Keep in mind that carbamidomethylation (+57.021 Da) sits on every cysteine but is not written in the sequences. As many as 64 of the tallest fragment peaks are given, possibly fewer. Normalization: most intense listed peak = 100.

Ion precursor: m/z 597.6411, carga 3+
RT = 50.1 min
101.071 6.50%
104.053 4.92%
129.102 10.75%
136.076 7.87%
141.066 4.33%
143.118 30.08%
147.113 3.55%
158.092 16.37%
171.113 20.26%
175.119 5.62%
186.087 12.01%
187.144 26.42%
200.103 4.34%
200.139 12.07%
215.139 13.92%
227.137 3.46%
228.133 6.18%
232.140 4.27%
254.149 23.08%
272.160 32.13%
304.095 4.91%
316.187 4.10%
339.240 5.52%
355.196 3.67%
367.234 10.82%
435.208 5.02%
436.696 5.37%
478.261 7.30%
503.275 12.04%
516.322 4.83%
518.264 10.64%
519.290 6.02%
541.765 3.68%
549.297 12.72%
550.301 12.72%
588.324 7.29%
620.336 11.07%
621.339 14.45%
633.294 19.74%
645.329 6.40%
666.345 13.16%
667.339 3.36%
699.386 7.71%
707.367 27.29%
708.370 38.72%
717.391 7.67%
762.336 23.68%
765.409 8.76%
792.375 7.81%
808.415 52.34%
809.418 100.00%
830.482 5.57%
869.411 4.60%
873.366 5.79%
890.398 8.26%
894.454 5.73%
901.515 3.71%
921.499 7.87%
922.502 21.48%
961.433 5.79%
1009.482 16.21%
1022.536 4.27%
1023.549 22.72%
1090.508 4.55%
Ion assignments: y1 +R at 175.119; y2 +G at 232.140; y5 +GTQ at 518.264; y6 +N[Deamidated] at 633.294; y7 +E at 762.336; y8 +Q at 890.398; y9 +A at 961.433; b2 +NI at 228.133; b4 +KY at 519.290; b6 +PT at 717.391; b7 +I at 830.482; b8 +A at 901.515; y1-NH3 at 158.092; y8-NH3 at 873.366; y8-H2O 2+ at 436.696; b6-H2O at 699.386; a2 at 200.139; imm(Q) at 101.071; imm(Y) at 136.076
First choice: NIKYPTIAQEN[Deamidated]GTQGR
Probability correct: 0.98
Modified residues: deamidation on N11; Chemical formula: C76H123N23O27; Mass error: +3.1 ppm; Backbone bonds with an ion: 10 of 15

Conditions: Proteins were digested with trypsin. Tandem mass spectra were obtained on Orbitrap Exploris 480 by means of HCD fragmentation.